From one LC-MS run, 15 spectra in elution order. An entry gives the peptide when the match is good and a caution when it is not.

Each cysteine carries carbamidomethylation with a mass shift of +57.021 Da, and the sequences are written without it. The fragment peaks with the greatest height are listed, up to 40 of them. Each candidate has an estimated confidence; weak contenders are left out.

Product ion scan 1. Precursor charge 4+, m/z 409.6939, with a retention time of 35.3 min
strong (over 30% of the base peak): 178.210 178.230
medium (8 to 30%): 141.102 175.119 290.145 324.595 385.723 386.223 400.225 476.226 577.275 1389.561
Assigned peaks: y_1 +R 175.119 | y_2 +D 290.145 | y_3 +W 476.226 | y_4 +T 577.275 | y_11-NH3 1389.561
Candidate sequences:
1) KTPCGEGSK(+114.04)TWDR (prob. 0.55)
2) K(+114.04)TPCGEGSKTWDR (prob. 0.35)

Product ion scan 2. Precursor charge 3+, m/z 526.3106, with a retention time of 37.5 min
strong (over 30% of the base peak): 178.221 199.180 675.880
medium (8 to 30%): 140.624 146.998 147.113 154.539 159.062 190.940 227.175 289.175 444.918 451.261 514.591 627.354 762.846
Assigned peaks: y_1 +K 147.113 | y_10^2 627.354 | y_11^2 +P 675.880 | b_2 +LL 227.175 | a_2 199.180
Candidate sequences:
1) LLPPKNPATK(+114.04)QQK (prob. 0.65)
2) LLPPK(+114.04)NPATKQQK (prob. 0.20)

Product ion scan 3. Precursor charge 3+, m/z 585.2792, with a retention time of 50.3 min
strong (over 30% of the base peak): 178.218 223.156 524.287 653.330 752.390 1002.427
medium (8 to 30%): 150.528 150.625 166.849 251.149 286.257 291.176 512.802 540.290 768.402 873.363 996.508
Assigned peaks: y_4 524.287 | y_5 +E 653.330 | y_6 +V 752.390 | b_8 1002.427
Candidate sequences:
1) K(+114.04)EISEGDEVEVYSR (prob. 0.60)

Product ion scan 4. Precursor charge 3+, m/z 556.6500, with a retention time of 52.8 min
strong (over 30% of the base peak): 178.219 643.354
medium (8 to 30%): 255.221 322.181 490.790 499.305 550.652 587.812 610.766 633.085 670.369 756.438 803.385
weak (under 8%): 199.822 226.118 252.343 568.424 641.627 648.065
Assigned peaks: y_6 643.354 | y_6^2 322.181 | y_7 +L 756.438 | b_5 670.369 | y_8-H2O^2 490.790 | precursor-H2O^3 550.652
Candidate sequences:
1) KLNWQK(+114.04)LPSNVAR (prob. 0.70)
2) K(+114.04)LNWQKLPSNVAR (prob. 0.15)

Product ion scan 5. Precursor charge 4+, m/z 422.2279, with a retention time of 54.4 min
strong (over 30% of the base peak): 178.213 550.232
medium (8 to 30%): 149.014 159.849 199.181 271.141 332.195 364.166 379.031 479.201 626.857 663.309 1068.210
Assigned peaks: y_3 +CGK 364.166 | y_4 +D 479.201 | y_5 +A 550.232 | y_6 +I 663.309
Candidate sequences:
1) DK(+114.04)PLKDVIIADCGK (prob. 0.45)
2) DKPLK(+114.04)DVIIADCGK (prob. 0.45)

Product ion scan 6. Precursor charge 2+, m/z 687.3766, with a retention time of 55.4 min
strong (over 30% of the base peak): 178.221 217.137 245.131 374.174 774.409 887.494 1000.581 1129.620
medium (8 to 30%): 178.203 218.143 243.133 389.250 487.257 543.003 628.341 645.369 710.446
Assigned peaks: y_2 +K(+114.04)K 389.250 | y_4 +QQ 645.369 | y_5 +E 774.409 | y_6 +L 887.494 | y_7 +I 1000.581 | y_8 +E 1129.620 | b_2 +ML 245.131 | b_3 +E 374.174 | b_4 +I 487.257 | y_4-NH3 628.341 | a_2 217.137 | internal LE 243.133
Candidate sequences:
1) MLEILEQQK(+114.04)K (prob. 0.80)
2) MLEILEQQKK(+114.04) (prob. 0.20)

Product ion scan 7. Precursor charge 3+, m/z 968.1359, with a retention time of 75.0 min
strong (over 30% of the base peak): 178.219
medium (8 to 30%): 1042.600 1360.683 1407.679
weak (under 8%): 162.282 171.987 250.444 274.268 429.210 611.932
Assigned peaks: y_12 1407.679 | b_3 +DAK(+114.04) 429.210
Candidate sequences:
1) DAK(+114.04)ACVVHGSDLKDMTSEQLDDILK (prob. 0.50)
2) DAKACVVHGSDLK(+114.04)DMTSEQLDDILK (prob. 0.10)

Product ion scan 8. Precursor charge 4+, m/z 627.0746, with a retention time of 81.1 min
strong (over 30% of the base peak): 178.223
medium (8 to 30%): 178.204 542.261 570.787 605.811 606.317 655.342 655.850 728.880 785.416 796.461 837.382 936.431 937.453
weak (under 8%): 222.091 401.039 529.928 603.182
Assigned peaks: y_11^2 605.811 | y_12^2 +V 655.342 | y_13^2 +F 728.880 | y_14^2 +I 785.416 | b_7 837.382 | b_8 +V 936.431 | y_11^2 13C 606.317 | y_12^2 13C 655.850
Candidate sequences:
1) MYKTTPDVIFVFGFRTHFGGGK (prob. 0.60)

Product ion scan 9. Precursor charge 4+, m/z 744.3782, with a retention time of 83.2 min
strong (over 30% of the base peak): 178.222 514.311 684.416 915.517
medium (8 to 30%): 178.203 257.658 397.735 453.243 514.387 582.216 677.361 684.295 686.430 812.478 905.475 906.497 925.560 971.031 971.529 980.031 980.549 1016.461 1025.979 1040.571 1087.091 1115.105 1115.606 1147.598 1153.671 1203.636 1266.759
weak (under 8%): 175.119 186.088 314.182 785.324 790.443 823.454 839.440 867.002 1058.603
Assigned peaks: y_1 +R 175.119 | y_3 +PK(+114.04) 514.311 | y_3^2 257.658 | y_5 +GL 684.416 | y_6 +Q 812.478 | y_7 +I 925.560 | y_9 +LD 1153.671 | y_10 +L 1266.759 | y_15^2 915.517 | y_16^2 +E 980.031 | y_20^2 1115.105 | y_16-H2O^2 971.031 | y_16-NH3^2 971.529 | b_22-H2O^2 1016.461 | internal QG 186.088 | internal PSLEHL 677.361
Candidate sequences:
1) GDSTGEAGAGGGVEPSLEHLLDIQGLPK(+114.04)R (prob. 0.90)
Precursor mass error: +1.5 ppm

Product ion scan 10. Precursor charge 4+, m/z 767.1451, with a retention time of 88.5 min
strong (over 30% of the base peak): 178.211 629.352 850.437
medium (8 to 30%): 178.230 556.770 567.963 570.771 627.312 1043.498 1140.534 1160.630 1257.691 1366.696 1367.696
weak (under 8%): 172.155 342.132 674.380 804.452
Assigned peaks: y_9 1160.630 | y_10 +P 1257.691 | y_10^2 629.352 | y_14^2 850.437 | b_11 1140.534 | b_11^2 570.771 | b_12^2 +L 627.312 | b_13 +L 1366.696 | internal PED 342.132 | b_13 13C 1367.696
Candidate sequences:
1) GGDGPMCRPVILLPEDTPPFLELK(+114.04)GSR (prob. 0.60)

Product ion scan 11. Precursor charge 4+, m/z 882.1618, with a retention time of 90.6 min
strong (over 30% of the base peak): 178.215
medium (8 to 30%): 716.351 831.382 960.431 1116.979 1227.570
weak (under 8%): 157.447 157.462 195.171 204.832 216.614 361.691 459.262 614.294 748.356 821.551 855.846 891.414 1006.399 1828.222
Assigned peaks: y_4 459.262 | y_6 +PC 716.351 | y_7 +D 831.382 | y_8 +E 960.431 | y_11 +PGL 1227.570 | y_11^2 614.294 | y_19^2 1116.979
Candidate sequences:
1) VLSDVDAFIAYVGTDQK(+114.04)SCDPGLEDPCGLNR (prob. 0.60)

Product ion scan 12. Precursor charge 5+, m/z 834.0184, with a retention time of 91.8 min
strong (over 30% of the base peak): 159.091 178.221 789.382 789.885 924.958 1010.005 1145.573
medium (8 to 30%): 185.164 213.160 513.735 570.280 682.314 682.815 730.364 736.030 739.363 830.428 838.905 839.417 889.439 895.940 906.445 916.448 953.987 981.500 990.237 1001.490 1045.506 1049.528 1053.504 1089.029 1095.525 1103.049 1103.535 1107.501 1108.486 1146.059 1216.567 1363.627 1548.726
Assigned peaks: y_9 1107.501 | y_12 +GQA 1363.627 | y_12^2 682.314 | y_14^2 +TL 789.382 | y_15^2 +V 838.905 | y_16^2 +T 889.439 | y_17^2 +A 924.958 | y_18^2 +L 981.500 | y_22^3 830.428 | b_16^2 839.417 | b_19^2 +LNN 1010.005 | b_20^2 +W 1103.049 | y_17-NH3^2 916.448 | b_10-H2O^2 513.735 | b_11-H2O^2 570.280 | b_19-NH3^2 1001.490 | Imm-W 159.091 | y_12^2 13C 682.815 | y_14^2 13C 789.885
Candidate sequences:
1) RPGEEGTVMSLAGKYTLNNWLATVTLGQAGMHATYYHK (prob. 0.60)

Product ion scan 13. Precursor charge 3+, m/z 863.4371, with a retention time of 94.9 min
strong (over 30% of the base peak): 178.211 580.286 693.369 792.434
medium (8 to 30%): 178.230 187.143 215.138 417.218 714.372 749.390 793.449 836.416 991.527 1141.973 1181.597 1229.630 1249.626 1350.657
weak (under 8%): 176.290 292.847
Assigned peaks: y_3 +NQR 417.218 | y_4 +Y 580.286 | y_5 +L 693.369 | y_6 +V 792.434 | y_8 +QA 991.527 | y_10 +EE 1249.626 | y_11 +T 1350.657 | b_2 +TI 215.138 | b_5 +YEK(+114.04) 749.390 | a_2 187.143
Candidate sequences:
1) TIYEK(+114.04)LASAFTEEQAVLYNQR (prob. 0.90)
Precursor mass error: -0.9 ppm

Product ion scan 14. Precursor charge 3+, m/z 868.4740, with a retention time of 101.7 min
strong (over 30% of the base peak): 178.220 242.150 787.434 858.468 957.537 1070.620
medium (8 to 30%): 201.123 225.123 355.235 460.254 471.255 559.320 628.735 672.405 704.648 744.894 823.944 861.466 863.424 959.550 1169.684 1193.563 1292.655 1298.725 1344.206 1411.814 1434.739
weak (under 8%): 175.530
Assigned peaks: y_4 460.254 | y_5 +V 559.320 | y_6 +L 672.405 | y_7 +D 787.434 | y_8 +A 858.468 | y_9 +V 957.537 | y_10 +L 1070.620 | y_11 +V 1169.684 | y_12 +E 1298.725 | y_13 +L 1411.814 | b_2 +IQ 242.150 | b_3 +I 355.235 | b_8 863.424 | b_12 1434.739 | b_14^2 +VL 823.944 | b_2-NH3 225.123 | internal IS 201.123
Candidate sequences:
1) IQISGSNYK(+114.04)SLEVLVADLVNAQK (prob. 0.99)
Precursor mass error: +1.4 ppm

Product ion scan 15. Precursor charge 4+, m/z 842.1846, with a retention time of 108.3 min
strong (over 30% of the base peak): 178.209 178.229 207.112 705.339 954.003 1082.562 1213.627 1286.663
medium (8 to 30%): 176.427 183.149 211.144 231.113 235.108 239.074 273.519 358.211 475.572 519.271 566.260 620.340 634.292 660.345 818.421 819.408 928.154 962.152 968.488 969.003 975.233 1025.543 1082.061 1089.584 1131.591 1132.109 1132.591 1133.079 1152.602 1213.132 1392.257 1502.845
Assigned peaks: y_4 519.271 | y_5 +D 634.292 | y_6 +A 705.339 | y_7 +L 818.421 | y_10 +SAL 1089.584 | y_17^2 954.003 | y_20^2 +NAA 1082.061 | y_21^2 +V 1131.591 | y_22^2 +Y 1213.132 | y_23^2 +F 1286.663 | y_25^3 +PI 928.154 | b_2 +AY 235.108 | b_5-H2O 566.260 | a_2 207.112 | internal PIF 358.211 | y_20^2 13C 1082.562 | y_22^2 13C 1213.627
Candidate sequences:
1) AYFTTPIFYVNAAPHIGHLYSALLADALCR (prob. 0.90)
Precursor mass error: +0.8 ppm

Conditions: Taxonomy: Homo sapiens. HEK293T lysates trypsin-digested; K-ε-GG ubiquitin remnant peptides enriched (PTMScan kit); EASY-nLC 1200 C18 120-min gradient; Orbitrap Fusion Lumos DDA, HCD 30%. Sample conditions: strain: HEK293T; material: cells; genotype: mysterin RING finger and RZ finger mutant (H4014N/H4509A) overexpression; extract: K-ε-GG ubiquitin remnant peptide enrichment. The protein sample was treated with trypsin for digestion. The peptide ions were fragmented by HCD; the mass spectrometer was Orbitrap Fusion Lumos.